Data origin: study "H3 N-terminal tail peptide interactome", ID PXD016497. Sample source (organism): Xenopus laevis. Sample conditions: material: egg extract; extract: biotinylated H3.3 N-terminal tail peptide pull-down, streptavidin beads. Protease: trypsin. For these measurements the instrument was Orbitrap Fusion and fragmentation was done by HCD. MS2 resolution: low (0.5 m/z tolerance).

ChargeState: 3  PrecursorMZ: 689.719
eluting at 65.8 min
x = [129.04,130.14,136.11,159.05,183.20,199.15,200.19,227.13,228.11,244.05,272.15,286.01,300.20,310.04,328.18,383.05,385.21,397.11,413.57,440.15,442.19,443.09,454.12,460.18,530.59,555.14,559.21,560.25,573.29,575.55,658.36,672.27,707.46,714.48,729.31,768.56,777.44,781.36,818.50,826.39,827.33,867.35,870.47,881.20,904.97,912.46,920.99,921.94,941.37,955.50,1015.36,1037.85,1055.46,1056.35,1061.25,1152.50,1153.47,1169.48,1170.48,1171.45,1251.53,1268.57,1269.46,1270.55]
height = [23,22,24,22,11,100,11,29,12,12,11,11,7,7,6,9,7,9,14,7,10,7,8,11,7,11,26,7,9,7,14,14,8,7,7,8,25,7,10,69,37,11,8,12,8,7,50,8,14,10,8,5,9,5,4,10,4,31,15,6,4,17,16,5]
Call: LITSVGDIVNNDPAVGNKLK (prob. 99%)
Modifications: none | Molecular formula: C90H155N25O30 | Backbone bonds with an ion: 11 of 19 | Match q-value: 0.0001 | Protein's organism: Xenopus laevis | Residues the ladder does not order: S4-V5, G6-I8, G16-K20
Annotated peaks:
* 559.21 = y5
* 658.36 = y6
* 729.31 = y7
* 826.39 = y8
* 413.57 = y8^2
* 941.37 = y9
* 1055.46 = y10
* 1169.48 = y11
* 1268.57 = y12
* 777.44 = y15^2
* 870.47 = y17^2
* 920.99 = y18^2
* 227.13 = b2
* 328.18 = b3
* 129.04 = y1-18
* 1152.50 = y11-17
* 1251.53 = y12-17
* 310.04 = b3-18
* 397.11 = b4-18
* 781.36 = b8-18
* 199.15 = a2
* 300.20 = a3
* 560.25 = y5 iso1
* 827.33 = y8 iso1
* 1056.35 = y10 iso1
* 1153.47 = y11-17 iso1
* 1170.48 = y11 iso1
* 1269.46 = y12 iso1